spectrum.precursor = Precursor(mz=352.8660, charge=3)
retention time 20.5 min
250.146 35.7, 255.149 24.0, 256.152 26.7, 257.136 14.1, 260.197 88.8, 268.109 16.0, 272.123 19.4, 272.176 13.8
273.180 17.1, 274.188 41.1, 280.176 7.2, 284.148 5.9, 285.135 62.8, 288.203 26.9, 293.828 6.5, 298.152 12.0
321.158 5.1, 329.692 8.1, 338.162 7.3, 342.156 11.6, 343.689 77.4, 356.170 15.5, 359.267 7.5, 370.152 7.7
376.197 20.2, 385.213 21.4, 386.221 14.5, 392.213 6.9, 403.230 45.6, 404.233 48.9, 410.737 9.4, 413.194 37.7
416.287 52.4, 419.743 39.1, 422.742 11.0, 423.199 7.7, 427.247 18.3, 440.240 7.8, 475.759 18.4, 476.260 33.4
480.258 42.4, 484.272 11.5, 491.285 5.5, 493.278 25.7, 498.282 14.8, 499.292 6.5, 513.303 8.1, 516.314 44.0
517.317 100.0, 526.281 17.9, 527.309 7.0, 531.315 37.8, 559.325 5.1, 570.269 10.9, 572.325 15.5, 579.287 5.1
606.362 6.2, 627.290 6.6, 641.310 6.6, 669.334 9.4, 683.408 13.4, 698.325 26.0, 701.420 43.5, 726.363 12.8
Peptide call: AFHGIDGVIK (confidence 99%)
Modified residues: none
Precursor mass error: -0.2 ppm
Share of listed intensity explained: 35%
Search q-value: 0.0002
Species: Myxococcus xanthus
Neutral mass: 1055.576 Da
Fragment ions: 260.197 [y2] | 272.123 [internal DGV] | 321.158 [b6++] | 338.162 [b3-H2O] | 342.156 [internal FHG] | 356.170 [b3] | 359.267 [y3] | 410.737 [y8-H2O++] | 413.194 [b4] | 416.287 [y4] | 419.743 [y8++] | 423.199 [internal HGID] | 484.272 [y9-H2O++] | 493.278 [y9++] | 498.282 [a5] | 513.303 [y5-H2O] | 526.281 [b5] | 531.315 [y5] | 641.310 [b6] | 683.408 [y7-H2O] | 698.325 [b7] | 701.420 [y7]

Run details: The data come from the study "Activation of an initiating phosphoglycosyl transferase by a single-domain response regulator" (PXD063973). Organism(s): Myxococcus xanthus DK 1622. Recorded for this sample: strain: DK1622 background; material: cells. The digestion used trypsin. For these measurements the instrument was Orbitrap Exploris 480 and fragmentation was done by HCD.